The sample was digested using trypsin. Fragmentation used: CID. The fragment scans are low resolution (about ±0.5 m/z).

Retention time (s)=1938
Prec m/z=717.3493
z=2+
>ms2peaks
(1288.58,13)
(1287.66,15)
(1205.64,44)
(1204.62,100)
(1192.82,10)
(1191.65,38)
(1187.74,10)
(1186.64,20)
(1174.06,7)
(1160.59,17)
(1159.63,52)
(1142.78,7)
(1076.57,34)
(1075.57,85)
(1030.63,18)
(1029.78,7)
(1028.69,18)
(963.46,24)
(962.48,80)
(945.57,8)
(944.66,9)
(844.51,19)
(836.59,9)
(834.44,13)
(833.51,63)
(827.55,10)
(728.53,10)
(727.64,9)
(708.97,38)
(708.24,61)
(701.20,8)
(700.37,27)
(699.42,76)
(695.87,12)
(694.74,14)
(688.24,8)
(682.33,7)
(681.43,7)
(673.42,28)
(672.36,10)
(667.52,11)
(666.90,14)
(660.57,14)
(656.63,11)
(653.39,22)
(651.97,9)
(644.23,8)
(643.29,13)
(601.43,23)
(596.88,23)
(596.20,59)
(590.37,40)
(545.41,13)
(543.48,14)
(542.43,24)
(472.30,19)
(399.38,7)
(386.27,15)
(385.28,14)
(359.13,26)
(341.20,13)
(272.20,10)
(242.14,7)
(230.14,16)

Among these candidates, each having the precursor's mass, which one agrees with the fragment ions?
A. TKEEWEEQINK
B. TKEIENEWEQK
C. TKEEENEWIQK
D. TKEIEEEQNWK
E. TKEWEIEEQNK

B fits best. Matched b and y ions per candidate: 7 for A, 15 for B, 8 for C, 11 for D and 8 for E.

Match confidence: very high, 99%
Fragment ions: 230.14 -> b2, 341.20 -> b3-H2O, 359.13 -> b3, 386.27 -> y3-H2O, 472.30 -> b4, 590.37 -> y4, 601.43 -> b5, 666.90 -> y10^2, 708.24 -> prec-H2O^2, 833.51 -> y6, 834.44 -> y6+i, 844.51 -> b7, 962.48 -> y7, 963.46 -> y7+i, 1030.63 -> b8, 1075.57 -> y8, 1076.57 -> y8+i, 1159.63 -> b9, 1160.59 -> b9+i, 1186.64 -> y9-H2O, 1187.74 -> y9-H2O+i, 1204.62 -> y9, 1205.64 -> y9+i, 1287.66 -> b10, 1288.58 -> b10+i